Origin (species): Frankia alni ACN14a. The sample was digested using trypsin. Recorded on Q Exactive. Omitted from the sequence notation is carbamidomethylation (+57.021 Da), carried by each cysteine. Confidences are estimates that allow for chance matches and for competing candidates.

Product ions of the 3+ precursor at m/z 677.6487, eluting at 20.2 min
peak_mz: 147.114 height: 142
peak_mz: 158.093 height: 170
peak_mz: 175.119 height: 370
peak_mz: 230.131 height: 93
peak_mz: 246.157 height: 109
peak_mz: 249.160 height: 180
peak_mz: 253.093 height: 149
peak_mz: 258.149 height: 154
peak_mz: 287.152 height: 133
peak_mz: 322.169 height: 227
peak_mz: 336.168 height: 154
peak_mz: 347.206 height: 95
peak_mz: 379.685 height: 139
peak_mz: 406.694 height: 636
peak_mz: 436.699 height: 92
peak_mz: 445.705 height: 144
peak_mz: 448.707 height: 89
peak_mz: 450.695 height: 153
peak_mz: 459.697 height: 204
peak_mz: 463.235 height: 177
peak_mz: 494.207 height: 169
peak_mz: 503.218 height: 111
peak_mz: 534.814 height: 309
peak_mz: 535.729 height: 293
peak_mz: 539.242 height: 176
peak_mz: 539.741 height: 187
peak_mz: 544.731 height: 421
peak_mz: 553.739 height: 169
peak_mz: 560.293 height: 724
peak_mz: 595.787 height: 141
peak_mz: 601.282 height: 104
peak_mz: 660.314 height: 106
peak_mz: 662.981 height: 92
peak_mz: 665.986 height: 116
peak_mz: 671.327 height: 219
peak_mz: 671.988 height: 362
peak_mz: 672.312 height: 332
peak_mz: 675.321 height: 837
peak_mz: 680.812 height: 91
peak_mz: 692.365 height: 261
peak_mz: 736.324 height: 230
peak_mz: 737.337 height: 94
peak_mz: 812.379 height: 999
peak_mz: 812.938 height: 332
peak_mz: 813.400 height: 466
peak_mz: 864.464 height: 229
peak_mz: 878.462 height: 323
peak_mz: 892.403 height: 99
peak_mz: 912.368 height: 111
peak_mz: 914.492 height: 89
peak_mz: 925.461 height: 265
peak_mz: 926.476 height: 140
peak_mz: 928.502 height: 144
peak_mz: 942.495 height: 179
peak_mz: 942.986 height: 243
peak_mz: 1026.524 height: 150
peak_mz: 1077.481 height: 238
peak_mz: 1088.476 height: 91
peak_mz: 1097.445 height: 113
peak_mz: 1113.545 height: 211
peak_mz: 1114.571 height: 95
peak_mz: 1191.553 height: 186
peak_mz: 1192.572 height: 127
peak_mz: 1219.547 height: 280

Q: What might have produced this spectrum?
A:
- FRETHSCSTLHDWQAR (0.99)

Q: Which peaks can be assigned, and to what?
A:
y1: 175.119
y2: 246.157
y4: 560.293
y5: 675.321
y6: 812.379
y6^2: 406.694
y7: 925.461
y7^2: 463.235
y8: 1026.524
y9: 1113.545
y11^2: 680.812
b5: 671.327
b5^2: 336.168
b6^2: 379.685
b7^2: 459.697
b8^2: 503.218
b9^2: 553.739
b10: 1219.547
b12^2: 736.324
y1-NH3: 158.093
b2-NH3: 287.152
b7-H2O^2: 450.695
b8-H2O^2: 494.207
b9-H2O^2: 544.731
b10-H2O^2: 601.282
a10: 1191.553
int(HD): 253.093

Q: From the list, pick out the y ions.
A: y1, y2, y4, y5, y6, y7, y8, y9 and y11.

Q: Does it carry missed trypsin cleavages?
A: missed=1; after R2.